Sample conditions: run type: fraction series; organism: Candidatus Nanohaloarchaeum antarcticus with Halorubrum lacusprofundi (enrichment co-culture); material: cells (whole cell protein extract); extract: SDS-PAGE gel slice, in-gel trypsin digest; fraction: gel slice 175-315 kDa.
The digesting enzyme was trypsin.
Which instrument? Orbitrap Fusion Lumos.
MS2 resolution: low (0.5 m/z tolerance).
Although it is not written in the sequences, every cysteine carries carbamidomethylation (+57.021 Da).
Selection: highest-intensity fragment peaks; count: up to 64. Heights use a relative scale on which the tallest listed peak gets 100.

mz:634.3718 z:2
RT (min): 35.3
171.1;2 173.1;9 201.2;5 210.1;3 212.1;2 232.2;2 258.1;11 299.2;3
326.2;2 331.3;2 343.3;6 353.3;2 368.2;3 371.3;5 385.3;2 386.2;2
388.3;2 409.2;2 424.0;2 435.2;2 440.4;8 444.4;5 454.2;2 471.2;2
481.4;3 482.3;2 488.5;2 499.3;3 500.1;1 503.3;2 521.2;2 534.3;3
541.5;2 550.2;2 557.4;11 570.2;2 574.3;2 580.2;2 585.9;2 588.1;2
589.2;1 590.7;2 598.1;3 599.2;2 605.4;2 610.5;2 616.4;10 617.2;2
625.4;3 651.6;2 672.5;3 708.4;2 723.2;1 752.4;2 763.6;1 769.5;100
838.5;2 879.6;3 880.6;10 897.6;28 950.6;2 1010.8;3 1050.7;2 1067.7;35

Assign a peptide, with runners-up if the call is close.
SIGLQPDILVGR, 99%

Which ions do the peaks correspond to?
769.5 -> y7; 1067.7 -> y10; 897.6 -> y8; 258.1 -> b3; 557.4 -> y5; 880.6 -> y8-NH3; 173.1 -> a2; 343.3 -> a4; 371.3 -> b4; 201.2 -> b2; 444.4 -> y4; 499.3 -> b5; 481.4 -> b5-H2O; 1010.8 -> y9; 534.3 -> y10++; 879.6 -> y8-H2O; 672.5 -> y6; 625.4 -> parent-H2O++; 232.2 -> y2; 331.3 -> y3; 1050.7 -> y10-NH3; 471.2 -> a5; 500.1 -> b5 13C